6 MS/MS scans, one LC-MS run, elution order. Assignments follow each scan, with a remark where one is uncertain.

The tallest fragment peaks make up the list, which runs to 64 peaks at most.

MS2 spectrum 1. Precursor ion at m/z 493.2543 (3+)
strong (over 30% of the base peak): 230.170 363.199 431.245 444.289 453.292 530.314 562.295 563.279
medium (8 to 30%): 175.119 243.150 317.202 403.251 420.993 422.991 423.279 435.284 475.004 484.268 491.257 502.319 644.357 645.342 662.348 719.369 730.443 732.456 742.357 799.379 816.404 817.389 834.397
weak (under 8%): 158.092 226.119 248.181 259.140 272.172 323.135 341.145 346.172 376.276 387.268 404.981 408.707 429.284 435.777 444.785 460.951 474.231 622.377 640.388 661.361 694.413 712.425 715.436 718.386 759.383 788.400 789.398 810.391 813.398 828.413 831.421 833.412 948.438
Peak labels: y1-NH3 = 158.092, y1 = 175.119, intact tag = 230.170, y2-NH3 = 259.140, b1 = 317.202, y3-NH3 = 346.172, y3 = 363.199, a2 = 403.251, b2 = 431.245, y4-H2O = 474.231, a3 = 502.319, b3 = 530.314, y5 = 563.279, b4 = 644.357, y6 = 662.348, y7 = 719.369, b5-NH3 = 742.357, b5 = 759.383, b6-NH3 = 799.379, b6 = 816.404, y8 = 834.397, y9 = 948.438
Sequence: [TMT6plex]-SNVNDGVAQ[Deamidated]STR
ID confidence: 0.70

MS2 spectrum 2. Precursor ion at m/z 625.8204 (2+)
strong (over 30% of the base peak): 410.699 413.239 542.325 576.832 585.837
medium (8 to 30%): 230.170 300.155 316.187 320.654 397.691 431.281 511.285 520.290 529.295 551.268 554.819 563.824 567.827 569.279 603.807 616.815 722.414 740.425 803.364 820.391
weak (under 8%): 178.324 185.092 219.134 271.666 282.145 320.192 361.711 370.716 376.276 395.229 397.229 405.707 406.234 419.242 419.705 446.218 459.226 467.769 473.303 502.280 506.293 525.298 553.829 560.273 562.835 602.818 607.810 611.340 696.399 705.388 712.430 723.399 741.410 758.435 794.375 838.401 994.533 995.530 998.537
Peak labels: PS internal = 185.092, y2 = 219.134, intact tag = 230.170, PPS internal = 282.145, y3 = 316.187, b4-H3PO4++ = 320.192, b5-H3PO4++ = 370.716, y4-H2O = 395.229, b5-H2O++ = 410.699, y4 = 413.239, b6-H3PO4++ = 419.242, b5++ = 419.705, b6-H2O++ = 459.226, b7-H3PO4++ = 467.769, b2 = 473.303, b8-H3PO4++ = 511.285, b3-H3PO4 = 542.325, b8-H2O++ = 551.268, b8++ = 560.273, prec-H3PO4++ = 576.832, y6 = 611.340, prec-H2O++ = 616.815, b5-H3PO4 = 740.425, b5-H2O = 820.391, b5 = 838.401
Sequence: [TMT6plex]-SRS[Phospho]PTPPSI
ID confidence: 0.98
Calculated mass: 1249.6271 Da
Species: Mus musculus
Cleavage: one end was not made by the enzyme
Stretches of unproven order: S1-R2, P4-T5

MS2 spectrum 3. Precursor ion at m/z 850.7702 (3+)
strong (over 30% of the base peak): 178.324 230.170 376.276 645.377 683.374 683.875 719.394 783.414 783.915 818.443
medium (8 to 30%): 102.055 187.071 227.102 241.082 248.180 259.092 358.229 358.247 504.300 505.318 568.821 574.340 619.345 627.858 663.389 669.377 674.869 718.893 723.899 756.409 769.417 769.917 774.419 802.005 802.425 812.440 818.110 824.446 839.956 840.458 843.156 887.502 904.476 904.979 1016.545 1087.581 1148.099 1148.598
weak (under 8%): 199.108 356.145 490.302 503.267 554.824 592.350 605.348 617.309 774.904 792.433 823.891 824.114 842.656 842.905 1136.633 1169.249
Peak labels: Imm-E = 102.055, intact tag = 230.170, b1 = 358.229, b2++ = 358.247, y1 = 376.276, b4++ = 504.300, y2 = 505.318, b5++ = 568.821, b6++ = 619.345, b7++ = 683.374, b7++ M+1 = 683.875, b8++ = 718.893, b8++ M+1 = 719.394, b9-NH3++ = 774.904, b9++ = 783.414, b9++ M+1 = 783.915, b10++ = 839.956, b10++ M+1 = 840.458, b11++ = 904.476, b11++ M+1 = 904.979, b5 = 1136.633
Sequence: [TMT6plex]-QK[TMT6plex]YEETQAELESC[Methylthio]Q[Deamidated]K[TMT6plex] via the M+2 peak
ID confidence: 0.85
Calculated mass: 2547.2805 Da
Species: Mus musculus
Stretches of unproven order: Y3-E4, S12-C13

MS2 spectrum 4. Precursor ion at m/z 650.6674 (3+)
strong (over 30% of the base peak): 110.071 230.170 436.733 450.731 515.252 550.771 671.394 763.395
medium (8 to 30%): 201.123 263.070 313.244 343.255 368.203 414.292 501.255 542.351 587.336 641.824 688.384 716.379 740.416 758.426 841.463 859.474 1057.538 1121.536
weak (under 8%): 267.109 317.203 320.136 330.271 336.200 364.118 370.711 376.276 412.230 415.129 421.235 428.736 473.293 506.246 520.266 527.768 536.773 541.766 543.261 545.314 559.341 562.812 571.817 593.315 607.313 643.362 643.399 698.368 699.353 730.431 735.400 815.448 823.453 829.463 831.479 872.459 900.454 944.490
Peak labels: intact tag = 230.170, b1 = 343.255, TM[Oxidation]D internal = 364.118, y1 = 376.276, b2 = 414.292, y2 = 473.293, b3 = 542.351, y3 = 587.336, a4 = 643.399, b4 = 671.394, y4-H2O = 698.368, y4-NH3 = 699.353, y4 = 716.379, a5 = 730.431, b5-H2O = 740.416, b5 = 758.426, y5 = 829.463, a6 = 831.479, b6-H2O = 841.463, b6 = 859.474, y6 = 944.490, b8-CH4SO = 1057.538, b8 = 1121.536
Sequence: [TMT6plex]-LAQESTM[Oxidation]DIEND[Dehydrated]K[TMT6plex]
ID confidence: 0.90
Calculated mass: 1948.9818 Da
Stretches of unproven order: none

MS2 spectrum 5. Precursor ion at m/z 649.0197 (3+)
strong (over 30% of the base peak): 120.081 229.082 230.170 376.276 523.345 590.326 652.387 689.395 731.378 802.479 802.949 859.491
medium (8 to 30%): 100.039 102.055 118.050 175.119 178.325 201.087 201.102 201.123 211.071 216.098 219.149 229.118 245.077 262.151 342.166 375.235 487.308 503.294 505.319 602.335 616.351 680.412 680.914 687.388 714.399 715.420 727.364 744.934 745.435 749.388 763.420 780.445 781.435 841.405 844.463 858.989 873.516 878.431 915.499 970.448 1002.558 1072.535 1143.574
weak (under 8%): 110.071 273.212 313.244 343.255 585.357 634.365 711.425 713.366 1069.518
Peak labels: Imm-E = 102.055, y1 = 175.119, intact tag = 230.170, y2 = 262.151, y3 = 375.235, y4 = 503.294, y5 = 590.326, y6 = 689.395, b10-NH3++ = 713.366, y7 = 802.479, y8 = 873.516, y9 = 1002.558, b6 = 1072.535, b7 = 1143.574
Sequence: [TMT6plex]-QLDEK[Succinyl]EALVSQLSR
ID confidence: 0.90
Calculated mass: 1944.0367 Da
Species: Mus musculus
Stretches of unproven order: Q1-K5

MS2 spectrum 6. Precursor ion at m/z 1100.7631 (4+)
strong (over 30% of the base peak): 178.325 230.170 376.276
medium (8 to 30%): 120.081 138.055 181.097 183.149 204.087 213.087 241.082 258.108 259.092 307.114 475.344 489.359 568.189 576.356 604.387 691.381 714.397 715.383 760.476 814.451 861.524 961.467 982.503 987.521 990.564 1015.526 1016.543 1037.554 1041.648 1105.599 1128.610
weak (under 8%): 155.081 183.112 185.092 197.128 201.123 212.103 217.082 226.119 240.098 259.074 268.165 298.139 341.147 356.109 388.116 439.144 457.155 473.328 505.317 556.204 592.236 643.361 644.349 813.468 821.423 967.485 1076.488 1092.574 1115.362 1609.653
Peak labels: intact tag = 230.170, GEA-H2O internal = 240.098, GEA internal = 258.108, y1 = 376.276, y2 = 475.344, y3 = 604.387, b4 = 643.361, b5 = 714.397, y5 = 760.476, b6 = 813.468, y6 = 861.524, y7 = 990.564, b8-H2O = 1076.488, y8 = 1105.599
Sequence: [TMT6plex]-VQGEAVS[Phospho]NIQEN[Deamidated]TQTPTVQEESEEEEVDETGVEVK[TMT6plex]
ID confidence: 0.25
Other possibilities: [TMT6plex]-VQGEAVS[Phospho]N[Deamidated]IQENTQTPTVQEESEEEEVDETGVEVK[TMT6plex], probability 0.20; [TMT6plex]-VQGEAVS[Phospho]NIQENTQTPTVQEESEEEEVDETGVEVK[TMT6plex] via the M+1 peak, probability 0.15; [TMT6plex]-VQGEAVSNIQENTQT[Phospho]PTVQEESEEEEVDETGVEVK[TMT6plex] via the M+1 peak, probability 0.05

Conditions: Species sampled: Mus musculus. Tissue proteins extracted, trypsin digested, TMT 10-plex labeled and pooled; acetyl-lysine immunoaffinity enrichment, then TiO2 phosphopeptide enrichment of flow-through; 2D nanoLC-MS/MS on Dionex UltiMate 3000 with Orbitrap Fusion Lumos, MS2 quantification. The sample: strain: C57BL/6J; material: quadriceps muscle; extract: TiO2 phosphopeptide enrichment (acetyl-lysine flow-through); sex: male; mixed groups: young, aged, aged + Corylin, pooled reference. Proteolytic enzyme: trypsin. The data come from Orbitrap Fusion Lumos.